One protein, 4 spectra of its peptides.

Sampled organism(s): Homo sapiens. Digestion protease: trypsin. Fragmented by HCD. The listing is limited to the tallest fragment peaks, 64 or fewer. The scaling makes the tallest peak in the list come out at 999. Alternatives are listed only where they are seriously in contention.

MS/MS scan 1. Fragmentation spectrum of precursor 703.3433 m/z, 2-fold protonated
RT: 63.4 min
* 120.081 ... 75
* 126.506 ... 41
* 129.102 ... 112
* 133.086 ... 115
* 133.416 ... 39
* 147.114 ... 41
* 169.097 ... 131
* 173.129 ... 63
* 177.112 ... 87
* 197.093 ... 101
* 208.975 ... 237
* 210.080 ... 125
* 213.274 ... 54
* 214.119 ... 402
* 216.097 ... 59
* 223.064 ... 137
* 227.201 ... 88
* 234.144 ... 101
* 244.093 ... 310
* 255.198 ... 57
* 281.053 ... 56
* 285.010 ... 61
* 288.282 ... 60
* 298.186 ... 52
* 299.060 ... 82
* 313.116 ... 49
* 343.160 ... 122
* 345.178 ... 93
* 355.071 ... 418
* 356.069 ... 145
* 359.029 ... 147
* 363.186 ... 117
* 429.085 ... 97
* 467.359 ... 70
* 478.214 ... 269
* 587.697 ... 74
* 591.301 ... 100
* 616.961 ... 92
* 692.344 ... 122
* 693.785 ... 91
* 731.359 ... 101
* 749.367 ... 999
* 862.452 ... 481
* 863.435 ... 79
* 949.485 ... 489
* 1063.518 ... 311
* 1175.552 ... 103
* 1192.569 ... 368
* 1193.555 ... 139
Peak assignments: y1+ +K at 147.11; y2+ +S at 234.14; y3+ +E at 363.19; y4+ +D at 478.21; y5+ +L at 591.30; y6+ +T at 692.34; y7+ +G at 749.37; y8+ +L at 862.45; y9+ +S at 949.49; y10+ +N at 1063.52; y11+ +E at 1192.57; b2+ +VN at 214.12; b3+ +E at 343.16; y1-H2O+ at 129.10; y3-H2O+ at 345.18; y7-H2O+ at 731.36; y11-NH3+ at 1175.55; b2-NH3+ at 197.09; internal NE-CO at 216.10; internal NE at 244.09
ID: VNENSLGTLDESK [99%]

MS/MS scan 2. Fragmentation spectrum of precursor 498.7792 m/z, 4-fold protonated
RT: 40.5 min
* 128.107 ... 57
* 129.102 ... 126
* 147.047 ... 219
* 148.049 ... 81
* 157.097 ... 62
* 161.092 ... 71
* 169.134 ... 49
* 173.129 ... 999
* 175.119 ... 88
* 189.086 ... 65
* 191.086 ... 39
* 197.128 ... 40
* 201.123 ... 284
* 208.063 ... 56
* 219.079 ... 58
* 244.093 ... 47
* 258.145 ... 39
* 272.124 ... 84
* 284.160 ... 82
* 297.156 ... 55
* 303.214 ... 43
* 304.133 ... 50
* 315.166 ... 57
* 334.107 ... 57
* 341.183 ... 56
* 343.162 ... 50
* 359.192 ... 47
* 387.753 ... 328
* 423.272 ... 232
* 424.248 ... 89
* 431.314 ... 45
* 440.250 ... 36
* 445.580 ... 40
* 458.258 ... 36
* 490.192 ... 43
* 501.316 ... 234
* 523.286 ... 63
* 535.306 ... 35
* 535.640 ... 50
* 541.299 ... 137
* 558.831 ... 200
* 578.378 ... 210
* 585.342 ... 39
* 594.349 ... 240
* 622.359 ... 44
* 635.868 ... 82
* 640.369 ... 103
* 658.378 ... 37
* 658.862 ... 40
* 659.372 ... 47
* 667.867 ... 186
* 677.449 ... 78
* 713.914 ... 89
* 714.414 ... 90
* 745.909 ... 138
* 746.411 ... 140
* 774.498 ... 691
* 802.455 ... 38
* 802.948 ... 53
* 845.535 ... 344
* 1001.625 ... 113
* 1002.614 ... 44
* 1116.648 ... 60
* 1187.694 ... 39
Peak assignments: y1+ +R at 175.12; y2+ +K at 303.21; y3+ +K at 431.31; y4+ +F at 578.38; y5+ +V at 677.45; y6+ +P at 774.50; y6++ at 387.75; y7+ +A at 845.54; y7++ at 423.27; y9+ +GV at 1001.63; y9++ at 501.32; y10+ +D at 1116.65; y10++ at 558.83; y11+ +A at 1187.69; y11++ at 594.35; y12++ +M(ox) at 667.87; y12+++ at 445.58; y14++ +GV at 745.91; y15++ +L at 802.46; y15+++ at 535.31; b2+ +TV at 201.12; b7+ at 658.38; y11-H2O++ at 585.34; y12-CH4SO++ at 635.87; y12-H2O++ at 658.86; y14-CH4SO++ at 713.91; b3-H2O+ at 284.16; b6-H2O+ at 541.30; b7-H2O+ at 640.37; a2+ at 173.13; internal GV-CO at 129.10; internal GV at 157.10; internal TS-CO at 161.09; internal PV-CO at 169.13; internal TS at 189.09; internal M(ox)A-CO at 191.09; internal PV at 197.13; internal M(ox)A at 219.08; internal ADG at 244.09; internal SLG at 258.15; internal DGV at 272.12; internal GVM(ox) at 304.13; internal M(ox)AD at 334.11; internal ADGV at 343.16; internal TSLG at 359.19; y15+++ M+1 at 535.64; y14-CH4SO++ M+1 at 714.41; y14++ M+1 at 746.41
ID: TVTSLGVM(ox)ADGVAPVFKKR [99%]

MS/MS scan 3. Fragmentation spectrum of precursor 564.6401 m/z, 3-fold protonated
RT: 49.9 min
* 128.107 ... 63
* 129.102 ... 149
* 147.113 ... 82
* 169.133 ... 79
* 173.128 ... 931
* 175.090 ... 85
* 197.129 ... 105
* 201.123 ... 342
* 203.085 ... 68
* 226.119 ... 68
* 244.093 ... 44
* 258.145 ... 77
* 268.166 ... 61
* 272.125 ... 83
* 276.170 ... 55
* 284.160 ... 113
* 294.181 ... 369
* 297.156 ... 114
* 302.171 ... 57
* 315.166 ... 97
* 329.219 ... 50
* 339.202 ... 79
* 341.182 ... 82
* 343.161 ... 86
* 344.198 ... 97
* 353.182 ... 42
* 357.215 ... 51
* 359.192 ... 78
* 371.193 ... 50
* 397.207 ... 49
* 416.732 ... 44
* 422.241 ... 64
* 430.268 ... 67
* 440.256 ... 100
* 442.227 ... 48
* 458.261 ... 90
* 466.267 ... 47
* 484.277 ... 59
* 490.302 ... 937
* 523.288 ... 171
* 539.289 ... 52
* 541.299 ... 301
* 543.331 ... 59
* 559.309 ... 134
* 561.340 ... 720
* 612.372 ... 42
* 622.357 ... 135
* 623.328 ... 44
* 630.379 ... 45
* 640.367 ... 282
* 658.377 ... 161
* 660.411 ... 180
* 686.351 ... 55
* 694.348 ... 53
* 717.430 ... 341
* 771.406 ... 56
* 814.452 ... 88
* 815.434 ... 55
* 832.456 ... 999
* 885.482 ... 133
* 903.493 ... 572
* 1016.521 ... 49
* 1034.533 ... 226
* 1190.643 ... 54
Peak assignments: y1+ +K at 147.11; y2+ +F at 294.18; y3++ +V at 197.13; y4+ +P at 490.30; y5+ +A at 561.34; y6+ +V at 660.41; y7+ +G at 717.43; y8+ +D at 832.46; y8++ at 416.73; y9+ +A at 903.49; y10+ +M at 1034.53; b2+ +TV at 201.12; b3+ +T at 302.17; b6+ +SLG at 559.31; b7+ +V at 658.38; y1-H2O+ at 129.10; y2-H2O+ at 276.17; y8-H2O+ at 814.45; y8-NH3+ at 815.43; y9-H2O+ at 885.48; y10-H2O+ at 1016.52; b3-H2O+ at 284.16; b4-H2O+ at 371.19; b5-H2O+ at 484.28; b6-H2O+ at 541.30; b7-H2O+ at 640.37; b8-H2O+ at 771.41; a2+ at 173.13; a7+ at 630.38; internal MA-CO at 175.09; internal MA at 203.09; internal ADG at 244.09; internal SLG at 258.15; internal VAP at 268.17; internal DGV at 272.13; internal ADGV at 343.16; internal PVF at 344.20; internal SLGV at 357.22; internal TSLG at 359.19
ID: TVTSLGVMADGVAPVFK [99%]

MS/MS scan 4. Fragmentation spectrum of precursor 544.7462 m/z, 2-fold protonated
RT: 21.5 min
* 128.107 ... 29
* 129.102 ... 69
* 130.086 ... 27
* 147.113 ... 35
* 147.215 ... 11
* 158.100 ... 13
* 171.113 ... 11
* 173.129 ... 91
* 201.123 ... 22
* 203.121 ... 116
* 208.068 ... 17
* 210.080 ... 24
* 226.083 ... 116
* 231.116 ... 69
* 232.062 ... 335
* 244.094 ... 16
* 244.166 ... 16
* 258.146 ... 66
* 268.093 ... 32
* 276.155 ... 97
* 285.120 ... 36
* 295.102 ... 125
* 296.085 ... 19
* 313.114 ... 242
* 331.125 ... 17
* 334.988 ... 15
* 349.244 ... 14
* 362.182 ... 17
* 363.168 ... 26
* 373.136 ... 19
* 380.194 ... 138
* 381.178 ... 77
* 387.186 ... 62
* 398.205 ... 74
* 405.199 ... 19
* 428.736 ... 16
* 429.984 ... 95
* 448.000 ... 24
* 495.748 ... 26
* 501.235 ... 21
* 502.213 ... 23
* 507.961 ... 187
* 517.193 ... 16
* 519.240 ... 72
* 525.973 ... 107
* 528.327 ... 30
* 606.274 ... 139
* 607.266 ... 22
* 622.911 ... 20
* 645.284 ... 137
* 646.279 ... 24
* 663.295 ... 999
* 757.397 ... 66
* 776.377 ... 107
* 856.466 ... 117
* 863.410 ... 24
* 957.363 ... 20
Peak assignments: y1+ +K at 147.11; y2+ +E at 276.16; y3+ +E at 405.20; y4+ +N at 519.24; y5+ +S at 606.27; y6+ +G at 663.30; y7+ +L at 776.38; y8+ +S at 863.41; b2+ +(pyro)-QN at 226.08; b3+ +S at 313.11; y1-H2O+ at 129.10; y1-NH3+ at 130.09; y2-H2O+ at 258.15; y3-H2O+ at 387.19; y4-H2O+ at 501.24; y4-NH3+ at 502.21; y6-H2O+ at 645.28; b3-H2O+ at 295.10; b3-NH3+ at 296.09; a3+ at 285.12; internal LG at 171.11; internal SL-CO at 173.13; internal SL at 201.12; internal NE at 244.09; internal SNE at 331.13; internal NEE at 373.14
ID: (pyro)-QNSLGSNEEK [99%]

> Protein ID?
WW domain-binding protein 4 (WBP4, O75554).

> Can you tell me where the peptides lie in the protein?
VNENSLGTLDESK (209-221), QNSLGSNEEK (275-284), TVTSLGVMADGVAPVFK (341-357), TVTSLGVMADGVAPVFKKR (341-359).

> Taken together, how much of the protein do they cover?
42 out of 376 residues (11%).